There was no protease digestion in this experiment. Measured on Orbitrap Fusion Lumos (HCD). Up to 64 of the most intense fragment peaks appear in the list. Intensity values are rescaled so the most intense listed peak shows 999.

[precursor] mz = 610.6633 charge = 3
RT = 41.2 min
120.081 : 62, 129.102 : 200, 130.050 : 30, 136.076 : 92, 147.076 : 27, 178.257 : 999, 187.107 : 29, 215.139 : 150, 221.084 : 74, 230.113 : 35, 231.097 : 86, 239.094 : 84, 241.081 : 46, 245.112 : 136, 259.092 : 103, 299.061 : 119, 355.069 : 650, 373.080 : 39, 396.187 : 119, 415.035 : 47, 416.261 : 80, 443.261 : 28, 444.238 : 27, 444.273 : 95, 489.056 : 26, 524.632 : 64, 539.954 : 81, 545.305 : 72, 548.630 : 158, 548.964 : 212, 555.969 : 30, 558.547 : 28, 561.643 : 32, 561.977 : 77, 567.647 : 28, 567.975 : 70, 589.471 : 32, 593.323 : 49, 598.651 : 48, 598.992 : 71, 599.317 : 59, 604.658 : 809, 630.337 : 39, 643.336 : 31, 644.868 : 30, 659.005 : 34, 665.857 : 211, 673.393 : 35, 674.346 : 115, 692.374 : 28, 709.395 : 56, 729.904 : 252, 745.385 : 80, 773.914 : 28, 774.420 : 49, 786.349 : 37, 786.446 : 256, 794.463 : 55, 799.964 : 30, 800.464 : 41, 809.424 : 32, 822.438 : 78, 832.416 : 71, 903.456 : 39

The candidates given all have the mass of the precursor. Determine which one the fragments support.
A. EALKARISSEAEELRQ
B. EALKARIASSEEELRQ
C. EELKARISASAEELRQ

Which one? C, EELKARISASAEELRQ. b and y ions matched in the spectrum: 6 for A, 5 for B and 13 for C.

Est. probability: 99%
Identified fragments:
130.050: y1-NH3
147.076: y1
230.113: ASA internal
231.097: a2
241.081: b2-H2O
259.092: b2
416.261: y3
524.632: y14^3
545.305: y4
567.647: y15^3
604.658: parent-H2O^3
630.337: y11^2
643.336: b12^2
665.857: y12^2
674.346: y5
709.395: b6-H2O
729.904: y13^2
745.385: y6
786.446: y14^2
832.416: y7
903.456: y8